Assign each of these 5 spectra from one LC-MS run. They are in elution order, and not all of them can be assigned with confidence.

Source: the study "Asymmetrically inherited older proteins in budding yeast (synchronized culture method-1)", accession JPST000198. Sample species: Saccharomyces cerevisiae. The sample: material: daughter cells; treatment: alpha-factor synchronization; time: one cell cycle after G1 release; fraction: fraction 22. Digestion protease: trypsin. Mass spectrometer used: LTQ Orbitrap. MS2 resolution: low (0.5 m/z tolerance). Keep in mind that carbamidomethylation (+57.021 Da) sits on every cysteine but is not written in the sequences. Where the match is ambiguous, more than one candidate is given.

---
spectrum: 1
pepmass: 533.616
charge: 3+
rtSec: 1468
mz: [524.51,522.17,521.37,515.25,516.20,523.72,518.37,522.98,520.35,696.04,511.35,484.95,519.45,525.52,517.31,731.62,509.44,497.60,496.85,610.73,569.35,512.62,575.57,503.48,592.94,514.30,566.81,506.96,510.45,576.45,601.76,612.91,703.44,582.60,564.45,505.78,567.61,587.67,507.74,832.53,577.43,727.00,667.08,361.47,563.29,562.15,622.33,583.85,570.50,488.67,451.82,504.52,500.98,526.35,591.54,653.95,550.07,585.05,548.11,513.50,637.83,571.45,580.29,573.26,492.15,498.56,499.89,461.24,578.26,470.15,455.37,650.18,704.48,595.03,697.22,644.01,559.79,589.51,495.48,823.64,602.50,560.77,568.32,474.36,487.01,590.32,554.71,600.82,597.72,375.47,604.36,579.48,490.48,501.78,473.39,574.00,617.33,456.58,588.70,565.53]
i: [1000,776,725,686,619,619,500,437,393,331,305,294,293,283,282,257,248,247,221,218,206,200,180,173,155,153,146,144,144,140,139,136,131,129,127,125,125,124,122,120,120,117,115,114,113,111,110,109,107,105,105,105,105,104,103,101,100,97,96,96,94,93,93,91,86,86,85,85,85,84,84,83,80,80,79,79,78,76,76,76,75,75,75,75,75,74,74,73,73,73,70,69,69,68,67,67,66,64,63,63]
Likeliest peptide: HAFVNPTENSQVKK
Match confidence: 99%
Bond coverage: 9 of 13 | Observed mass: 1597.826 Da
Fragment matches:
| m/z | ion |
|---|---|
| 455.37 | b4 |
| 505.78 | b9++ |
| 569.35 | b5 |
| 589.51 | y5 |
| 622.33 | y11++ |
| 696.04 | y12++ |
| 703.44 | y6 |
| 727.00 | b13++ |
| 731.62 | y13++ |
| 832.53 | y7 |

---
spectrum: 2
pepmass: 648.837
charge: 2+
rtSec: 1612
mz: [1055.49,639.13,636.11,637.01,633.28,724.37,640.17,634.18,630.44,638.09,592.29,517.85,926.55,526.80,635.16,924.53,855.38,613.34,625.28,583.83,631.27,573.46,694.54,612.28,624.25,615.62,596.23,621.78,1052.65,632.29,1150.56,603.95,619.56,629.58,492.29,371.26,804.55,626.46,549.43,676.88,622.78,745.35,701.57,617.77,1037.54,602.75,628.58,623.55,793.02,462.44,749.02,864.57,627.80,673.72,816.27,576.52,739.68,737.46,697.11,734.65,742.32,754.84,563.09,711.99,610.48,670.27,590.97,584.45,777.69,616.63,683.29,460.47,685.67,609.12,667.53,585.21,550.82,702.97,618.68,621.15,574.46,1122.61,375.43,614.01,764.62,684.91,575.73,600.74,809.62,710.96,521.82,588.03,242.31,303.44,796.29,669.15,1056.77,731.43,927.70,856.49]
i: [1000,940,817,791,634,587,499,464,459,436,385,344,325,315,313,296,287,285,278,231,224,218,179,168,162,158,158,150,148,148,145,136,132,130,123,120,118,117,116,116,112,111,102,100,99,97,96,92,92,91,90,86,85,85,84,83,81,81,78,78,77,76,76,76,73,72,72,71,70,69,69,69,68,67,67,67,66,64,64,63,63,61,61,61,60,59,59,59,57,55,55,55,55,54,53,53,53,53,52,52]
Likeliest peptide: LKEAMGAYQSAK
Match confidence: 99%
Bond coverage: 9 of 11 | Observed mass: 1295.659 Da
Fragment matches:
| m/z | ion |
|---|---|
| 242.31 | b2 |
| 371.26 | b3 |
| 573.46 | b5 |
| 574.46 | b5 isotope |
| 592.29 | y11++ |
| 596.23 | y5 |
| 612.28 | b6-H2O |
| 613.34 | b6-NH3 |
| 630.44 | b6 |
| 631.27 | b6 isotope |
| 667.53 | y6 |
| 683.29 | b7-H2O |
| 701.57 | b7 |
| 724.37 | y7 |
| 855.38 | y8 |
| 856.49 | y8 isotope |
| 864.57 | b8 |
| 926.55 | y9 |
| 927.70 | y9 isotope |
| 1037.54 | y10-H2O |
| 1055.49 | y10 |
| 1122.61 | a11 |
| 1150.56 | b11 |

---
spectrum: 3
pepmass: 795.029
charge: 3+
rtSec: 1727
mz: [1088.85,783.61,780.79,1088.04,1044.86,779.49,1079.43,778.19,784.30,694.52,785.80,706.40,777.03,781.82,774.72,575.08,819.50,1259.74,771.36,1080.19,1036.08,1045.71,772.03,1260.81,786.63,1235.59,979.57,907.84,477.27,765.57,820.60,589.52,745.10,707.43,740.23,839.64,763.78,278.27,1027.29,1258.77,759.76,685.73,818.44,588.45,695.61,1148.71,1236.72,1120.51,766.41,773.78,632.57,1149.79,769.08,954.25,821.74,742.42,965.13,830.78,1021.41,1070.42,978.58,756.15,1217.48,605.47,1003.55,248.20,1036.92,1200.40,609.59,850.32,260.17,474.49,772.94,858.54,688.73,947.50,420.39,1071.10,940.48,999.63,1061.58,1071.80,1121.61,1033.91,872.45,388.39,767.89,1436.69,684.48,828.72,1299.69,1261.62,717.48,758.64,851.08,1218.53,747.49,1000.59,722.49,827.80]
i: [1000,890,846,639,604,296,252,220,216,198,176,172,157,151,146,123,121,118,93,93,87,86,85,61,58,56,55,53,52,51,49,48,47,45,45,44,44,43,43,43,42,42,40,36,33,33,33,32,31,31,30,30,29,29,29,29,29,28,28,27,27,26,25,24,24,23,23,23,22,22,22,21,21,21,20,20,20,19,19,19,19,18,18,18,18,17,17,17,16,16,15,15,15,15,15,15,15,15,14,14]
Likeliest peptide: AHSCNNSSYVDSNKITQGSGTR
Match confidence: 99%
Bond coverage: 11 of 21 | Observed mass: 2382.065 Da
Fragment matches:
| m/z | ion |
|---|---|
| 278.27 | b3-H2O |
| 477.27 | y5 |
| 575.08 | y11++ |
| 632.57 | y12++ |
| 706.40 | y7 |
| 707.43 | y7 isotope |
| 771.36 | b7 |
| 819.50 | y8 |
| 820.60 | y8 isotope |
| 839.64 | b15++ |
| 858.54 | b8 |
| 947.50 | y9 |
| 954.25 | b17++ |
| 1021.41 | b9 |
| 1044.86 | y19++ |
| 1079.43 | y20-H2O++ or y20-NH3++ |
| 1088.04 | y20++ |
| 1120.51 | b10 |
| 1121.61 | b10 isotope |
| 1148.71 | y11 |
| 1149.79 | y11 isotope |
| 1217.48 | b11-H2O |
| 1235.59 | b11 |
| 1236.72 | b11 isotope |

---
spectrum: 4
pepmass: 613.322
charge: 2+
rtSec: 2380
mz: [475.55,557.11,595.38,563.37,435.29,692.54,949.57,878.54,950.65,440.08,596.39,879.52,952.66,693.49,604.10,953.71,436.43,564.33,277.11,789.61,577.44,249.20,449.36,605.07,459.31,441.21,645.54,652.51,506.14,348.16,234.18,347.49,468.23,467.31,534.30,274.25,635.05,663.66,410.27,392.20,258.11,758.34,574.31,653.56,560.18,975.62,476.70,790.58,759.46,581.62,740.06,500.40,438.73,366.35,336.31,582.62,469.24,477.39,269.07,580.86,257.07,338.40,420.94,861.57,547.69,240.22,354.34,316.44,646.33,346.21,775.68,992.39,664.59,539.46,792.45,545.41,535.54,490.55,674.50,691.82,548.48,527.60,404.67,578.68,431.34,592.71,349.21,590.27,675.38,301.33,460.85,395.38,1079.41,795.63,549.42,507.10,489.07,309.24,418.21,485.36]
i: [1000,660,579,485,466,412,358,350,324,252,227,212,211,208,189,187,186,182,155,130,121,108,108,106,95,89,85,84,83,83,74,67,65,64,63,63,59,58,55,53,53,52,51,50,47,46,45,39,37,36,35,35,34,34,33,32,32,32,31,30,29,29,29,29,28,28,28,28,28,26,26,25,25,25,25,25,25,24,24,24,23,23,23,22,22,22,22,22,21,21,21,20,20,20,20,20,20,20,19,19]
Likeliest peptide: LYAWEKPYR
Match confidence: 99%
Bond coverage: 6 of 8 | Observed mass: 1224.629 Da
Fragment matches:
| m/z | ion |
|---|---|
| 249.20 | a2 |
| 277.11 | b2 |
| 348.16 | b3 |
| 435.29 | y3 |
| 436.43 | y3 isotope |
| 440.08 | y6++ |
| 475.55 | y7++ |
| 534.30 | b4 |
| 557.11 | y8++ |
| 563.37 | y4 |
| 564.33 | y4 isotope |
| 674.50 | y5-H2O |
| 692.54 | y5 |
| 693.49 | y5 isotope |
| 878.54 | y6 |
| 879.52 | y6 isotope |
| 949.57 | y7 |

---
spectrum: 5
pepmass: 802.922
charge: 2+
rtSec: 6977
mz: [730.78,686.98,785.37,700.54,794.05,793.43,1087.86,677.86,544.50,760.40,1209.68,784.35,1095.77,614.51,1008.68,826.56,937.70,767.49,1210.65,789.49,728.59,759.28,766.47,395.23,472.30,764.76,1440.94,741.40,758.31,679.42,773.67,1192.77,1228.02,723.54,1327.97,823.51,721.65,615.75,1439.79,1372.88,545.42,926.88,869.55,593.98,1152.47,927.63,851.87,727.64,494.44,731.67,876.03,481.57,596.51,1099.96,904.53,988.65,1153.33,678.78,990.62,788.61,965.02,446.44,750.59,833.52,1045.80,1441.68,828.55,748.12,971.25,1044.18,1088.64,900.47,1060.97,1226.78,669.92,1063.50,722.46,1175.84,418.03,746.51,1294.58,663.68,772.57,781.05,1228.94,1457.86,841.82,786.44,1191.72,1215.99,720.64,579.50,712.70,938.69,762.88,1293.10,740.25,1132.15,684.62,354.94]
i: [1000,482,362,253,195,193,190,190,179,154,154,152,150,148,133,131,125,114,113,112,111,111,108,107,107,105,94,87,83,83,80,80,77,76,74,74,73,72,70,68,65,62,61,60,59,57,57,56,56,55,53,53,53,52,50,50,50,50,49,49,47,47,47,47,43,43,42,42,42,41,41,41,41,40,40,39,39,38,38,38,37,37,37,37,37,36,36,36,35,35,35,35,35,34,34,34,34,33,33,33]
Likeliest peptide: none found
Observed mass: 1603.829 Da